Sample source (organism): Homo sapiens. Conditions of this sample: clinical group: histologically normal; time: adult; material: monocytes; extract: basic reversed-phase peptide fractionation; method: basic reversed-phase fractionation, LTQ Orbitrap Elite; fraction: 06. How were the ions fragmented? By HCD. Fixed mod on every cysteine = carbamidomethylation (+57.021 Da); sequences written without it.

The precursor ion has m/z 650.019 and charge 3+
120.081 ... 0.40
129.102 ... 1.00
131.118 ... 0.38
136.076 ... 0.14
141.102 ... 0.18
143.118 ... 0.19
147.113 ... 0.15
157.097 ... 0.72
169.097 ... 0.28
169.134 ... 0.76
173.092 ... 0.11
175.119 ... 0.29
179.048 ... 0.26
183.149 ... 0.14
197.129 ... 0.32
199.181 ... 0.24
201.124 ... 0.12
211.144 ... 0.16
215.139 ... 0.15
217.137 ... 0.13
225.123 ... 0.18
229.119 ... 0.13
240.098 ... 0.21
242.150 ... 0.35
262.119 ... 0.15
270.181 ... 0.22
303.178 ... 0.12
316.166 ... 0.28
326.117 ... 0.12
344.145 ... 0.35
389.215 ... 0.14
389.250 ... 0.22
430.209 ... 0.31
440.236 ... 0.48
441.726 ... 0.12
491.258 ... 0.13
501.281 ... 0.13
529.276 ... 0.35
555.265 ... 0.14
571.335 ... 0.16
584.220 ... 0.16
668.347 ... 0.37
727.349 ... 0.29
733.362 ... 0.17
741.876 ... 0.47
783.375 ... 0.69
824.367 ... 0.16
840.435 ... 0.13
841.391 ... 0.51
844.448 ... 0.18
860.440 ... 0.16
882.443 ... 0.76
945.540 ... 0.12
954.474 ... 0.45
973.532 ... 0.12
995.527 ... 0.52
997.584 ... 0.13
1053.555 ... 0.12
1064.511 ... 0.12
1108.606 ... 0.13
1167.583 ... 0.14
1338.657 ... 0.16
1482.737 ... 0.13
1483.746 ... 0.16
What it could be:
1. [Carbamyl]-ILPVPAFNVINGGSHAGNK: secure
Modified residues: carbamylation on the N-terminus; Calculated mass: 1947.0326 Da
Peak annotations: 129.102 is a1+; 157.097 is b1+; 841.391 is y9+; 741.876 is y15++; 954.474 is y10+; 120.081 is F immonium; 529.276 is int(PAFNV); 430.209 is int(PAFN); 727.349 is y8+; 316.166 is int(PAF); 270.181 is b2+; 844.448 is b17++; 733.362 is y15-NH3++; 824.367 is y9-NH3+; 1483.746 is y15+ isotope; 147.113 is y1+; 1167.583 is y12+; 389.215 is y4+; 1482.737 is y15+